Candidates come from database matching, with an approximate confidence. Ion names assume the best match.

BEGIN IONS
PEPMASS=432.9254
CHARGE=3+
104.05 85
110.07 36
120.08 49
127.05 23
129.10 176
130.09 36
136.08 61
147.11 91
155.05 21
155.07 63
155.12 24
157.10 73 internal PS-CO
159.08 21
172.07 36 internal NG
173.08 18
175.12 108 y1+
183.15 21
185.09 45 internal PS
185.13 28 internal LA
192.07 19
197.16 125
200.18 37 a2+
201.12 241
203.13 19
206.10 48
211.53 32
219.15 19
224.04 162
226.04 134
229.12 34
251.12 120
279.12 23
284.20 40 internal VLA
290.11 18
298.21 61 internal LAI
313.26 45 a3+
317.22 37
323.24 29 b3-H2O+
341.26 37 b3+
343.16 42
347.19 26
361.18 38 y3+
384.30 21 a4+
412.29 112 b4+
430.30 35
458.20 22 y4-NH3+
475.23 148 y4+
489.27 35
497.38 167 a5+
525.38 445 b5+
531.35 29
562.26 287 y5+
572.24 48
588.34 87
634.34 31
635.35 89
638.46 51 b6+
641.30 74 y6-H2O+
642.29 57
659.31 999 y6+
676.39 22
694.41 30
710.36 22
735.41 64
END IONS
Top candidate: KVLAIIPSNGER
How sure: very strong
Modifications: none
Calculated monoisotopic mass: 1295.7561 Da
Bonds covered: 8 of 11
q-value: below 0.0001
Source protein: Cysteine synthase (cysK, P37887)
Organism: Bacillus subtilis
Measured neutral mass: 1295.754 Da

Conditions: organism=Bacillus subtilis subsp. subtilis str. 168. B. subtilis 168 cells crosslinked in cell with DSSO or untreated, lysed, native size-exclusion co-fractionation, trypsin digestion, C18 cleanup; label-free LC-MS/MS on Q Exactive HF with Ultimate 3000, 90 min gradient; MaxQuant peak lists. Sample details: strain: 168. Digestion of the proteins employed trypsin.